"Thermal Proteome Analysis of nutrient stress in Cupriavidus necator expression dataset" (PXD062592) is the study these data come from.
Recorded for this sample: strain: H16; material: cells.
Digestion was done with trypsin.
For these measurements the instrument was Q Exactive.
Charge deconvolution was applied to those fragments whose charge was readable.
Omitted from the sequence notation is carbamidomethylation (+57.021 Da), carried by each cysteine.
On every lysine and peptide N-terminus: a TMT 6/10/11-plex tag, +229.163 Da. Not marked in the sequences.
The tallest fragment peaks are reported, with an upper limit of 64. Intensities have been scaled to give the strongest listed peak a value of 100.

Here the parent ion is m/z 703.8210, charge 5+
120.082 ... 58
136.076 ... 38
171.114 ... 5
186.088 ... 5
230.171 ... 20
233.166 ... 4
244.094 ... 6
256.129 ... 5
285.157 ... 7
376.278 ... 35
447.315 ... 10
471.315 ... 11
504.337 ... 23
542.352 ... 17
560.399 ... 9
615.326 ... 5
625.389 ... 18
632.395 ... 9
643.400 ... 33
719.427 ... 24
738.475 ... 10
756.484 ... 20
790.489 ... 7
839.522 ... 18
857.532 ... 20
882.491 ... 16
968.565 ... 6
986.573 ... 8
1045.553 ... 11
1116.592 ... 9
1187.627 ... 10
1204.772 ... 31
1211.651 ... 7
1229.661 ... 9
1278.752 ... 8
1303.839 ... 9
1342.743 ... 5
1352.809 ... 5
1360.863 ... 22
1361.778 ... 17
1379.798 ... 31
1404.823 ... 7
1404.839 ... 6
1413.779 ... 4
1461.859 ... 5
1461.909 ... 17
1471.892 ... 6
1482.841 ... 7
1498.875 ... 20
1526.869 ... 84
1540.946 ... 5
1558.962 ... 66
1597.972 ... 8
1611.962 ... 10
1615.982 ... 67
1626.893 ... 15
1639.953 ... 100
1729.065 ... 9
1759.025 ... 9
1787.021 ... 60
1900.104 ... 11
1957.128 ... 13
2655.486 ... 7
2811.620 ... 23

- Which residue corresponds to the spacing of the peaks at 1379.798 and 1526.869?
  Gap 147.071: phenylalanine (F), residue mass 147.068.

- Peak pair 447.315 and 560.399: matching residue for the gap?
  The distance between the peaks is 113.084, which fits the residue mass of leucine or isoleucine (L/I), 113.084.

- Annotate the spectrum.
  376.28 -> y1+ +K; 447.32 -> y2+ +A; 560.40 -> y3+ +L; 790.49 -> y5+ +TE; 1204.77 -> y7+ +GK; 1303.84 -> y8+ +V; 1360.86 -> y9+ +G; 1461.91 -> y10+ +T; 1558.96 -> y11+ +P; 1615.98 -> y12+ +G; 1729.07 -> y13+ +L; 471.32 -> b3+ +AGL; 1278.75 -> b11+; 1379.80 -> b12+ +T; 1526.87 -> b13+ +F; 1639.95 -> b14+ +L; 1787.02 -> b15+ +F; 1900.10 -> b16+ +L; 1957.13 -> b17+ +G; 1540.95 -> y11-H2O+; 1597.97 -> y12-H2O+; 1361.78 -> b12-H2O+; 1404.82 -> b24-H2O++; 1498.88 -> a13+; 1611.96 -> a14+; 1759.03 -> a15+; 171.11 -> internal GL; 186.09 -> internal GQ; 256.13 -> internal GPT; 120.08 -> imm(F); 230.17 -> whole tag

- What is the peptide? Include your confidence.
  {"AGLGQANRPIATFLFLGPTGVGKTELAK": "firm"}

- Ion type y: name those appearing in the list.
  y1, y2, y3, y5, y7, y8, y9, y10, y11, y12 and y13.